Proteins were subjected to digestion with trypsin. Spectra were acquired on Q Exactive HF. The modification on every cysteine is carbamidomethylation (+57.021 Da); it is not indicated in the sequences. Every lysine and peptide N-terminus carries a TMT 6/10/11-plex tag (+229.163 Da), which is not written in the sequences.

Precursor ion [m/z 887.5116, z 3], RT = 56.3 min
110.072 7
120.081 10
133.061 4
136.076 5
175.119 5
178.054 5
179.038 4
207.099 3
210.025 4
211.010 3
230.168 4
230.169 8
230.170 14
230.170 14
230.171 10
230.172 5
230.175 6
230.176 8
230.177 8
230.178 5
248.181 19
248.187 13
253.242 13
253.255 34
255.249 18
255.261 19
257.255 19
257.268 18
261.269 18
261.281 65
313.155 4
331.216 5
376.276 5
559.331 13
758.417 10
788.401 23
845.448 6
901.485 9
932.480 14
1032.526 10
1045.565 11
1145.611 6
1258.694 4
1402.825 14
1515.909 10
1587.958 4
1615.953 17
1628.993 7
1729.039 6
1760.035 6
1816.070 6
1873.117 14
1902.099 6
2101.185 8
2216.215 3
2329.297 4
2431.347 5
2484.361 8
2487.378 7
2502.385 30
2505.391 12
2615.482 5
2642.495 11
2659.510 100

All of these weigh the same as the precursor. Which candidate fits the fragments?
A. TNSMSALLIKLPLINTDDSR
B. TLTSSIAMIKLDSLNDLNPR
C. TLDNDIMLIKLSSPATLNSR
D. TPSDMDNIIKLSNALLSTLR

C, namely TLDNDIMLIKLSSPATLNSR. Ion types: b and y; matched: 3 for A, 2 for B, 20 for C and 2 for D.

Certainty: 0.99
Peak labels:
  175.119 y1 +R
  758.417 y7
  845.448 y8 +S
  932.480 y9 +S
  1045.565 y10 +L
  1402.825 y11 +K
  1515.909 y12 +I
  1628.993 y13 +L
  1760.035 y14 +M
  1873.117 y15 +I
  331.216 b1 +T
  559.331 b3 +LD
  788.401 b5 +ND
  901.485 b6 +I
  1032.526 b7 +M
  1145.611 b8 +L
  1258.694 b9 +I
  1615.953 b10 +K
  1729.039 b11 +L
  1816.070 b12 +S
  1587.958 a10
  230.170 whole tag